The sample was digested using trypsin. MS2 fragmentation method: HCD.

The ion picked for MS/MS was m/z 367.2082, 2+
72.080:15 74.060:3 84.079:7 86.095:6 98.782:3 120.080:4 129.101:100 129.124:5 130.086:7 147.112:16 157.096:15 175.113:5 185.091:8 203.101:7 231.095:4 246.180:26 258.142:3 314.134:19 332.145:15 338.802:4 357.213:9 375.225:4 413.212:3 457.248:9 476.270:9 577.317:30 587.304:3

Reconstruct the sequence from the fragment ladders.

With m/z 367.2082 and charge 2+, the precursor has a neutral mass of 732.402 Da.

y ladder (C-terminus first), start = water + proton (19.018):
y1 147.112: +128.094 = K
y2 246.180: +99.068 = V
y3 375.225: +129.045 = E
y4 476.270: +101.045 = T
y5 577.317: +101.047 = T
From: last y ion; to: whole peptide (MH+); difference: 156.09 = a gap that could be R, or G + V

b series | from N-terminus | start H+ (1.007):
b? 157.096: +156.089 = a gap that could be R, or G + V
b? 258.142: +101.046 = T
b? 587.304: +329.162 = an unassigned stretch
End of the b ladder to MH+ - H2O: 128.09 = K

Reading, N- to C-terminus: [156.089]TTEVK (unresolved stretches are given as masses).

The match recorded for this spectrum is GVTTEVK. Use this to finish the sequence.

- GV: calculated 156.090, observed 156.089
Calculated mass 732.402 Da; observed 732.402 Da.

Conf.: 0.99
Fragment ions: 147.11 y1+, 246.18 y2+, 375.23 y3+, 476.27 y4+, 577.32 y5+, 157.10 b2+, 258.14 b3+, 587.30 b6+, 130.09 y1-NH3+, 357.21 y3-H2O+, 129.10 a2+, 185.09 int. TT-H2O, 203.10 int. TT, 231.10 int. TE, 314.13 int. TTE-H2O, 332.15 int. TTE, 72.08 Imm-V, 74.06 Imm-T, 84.08 Imm-K-NH3